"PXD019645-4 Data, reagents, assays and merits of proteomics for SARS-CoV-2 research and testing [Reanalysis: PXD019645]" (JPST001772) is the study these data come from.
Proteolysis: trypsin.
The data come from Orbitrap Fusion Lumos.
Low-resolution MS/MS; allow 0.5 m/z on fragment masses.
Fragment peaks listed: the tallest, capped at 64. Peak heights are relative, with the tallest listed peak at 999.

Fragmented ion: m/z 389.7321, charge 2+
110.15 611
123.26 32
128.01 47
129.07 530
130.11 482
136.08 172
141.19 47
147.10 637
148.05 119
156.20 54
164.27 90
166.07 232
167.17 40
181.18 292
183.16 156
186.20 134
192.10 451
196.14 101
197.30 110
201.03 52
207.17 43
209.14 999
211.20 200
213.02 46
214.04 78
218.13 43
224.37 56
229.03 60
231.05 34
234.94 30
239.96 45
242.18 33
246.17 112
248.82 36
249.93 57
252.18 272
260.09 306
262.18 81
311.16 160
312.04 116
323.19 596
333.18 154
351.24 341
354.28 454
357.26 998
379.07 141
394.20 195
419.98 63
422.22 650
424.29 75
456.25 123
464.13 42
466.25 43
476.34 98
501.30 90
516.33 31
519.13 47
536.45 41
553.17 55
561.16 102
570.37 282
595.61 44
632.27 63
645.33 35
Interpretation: AHNVPLK
Match confidence: very high
Modifications: none; Calculated monoisotopic mass: 777.4497 Da; Precursor mass error: -0.1 ppm; Backbone bonds with an ion: 5 of 6; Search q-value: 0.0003; Residues whose order the peaks leave open: P5-L6
Fragment annotation: 110.15: H immonium | 129.07: y1-H2O | 147.10: y1 | 181.18: a2 | 209.14: b2 | 242.18: y2-H2O | 260.09: y2 or b5++ | 323.19: b3 | 354.28: y6++ | 357.26: y3 | 394.20: a4 | 422.22: b4 | 456.25: y4 | 501.30: b5-H2O | 570.37: y5 | 632.27: b6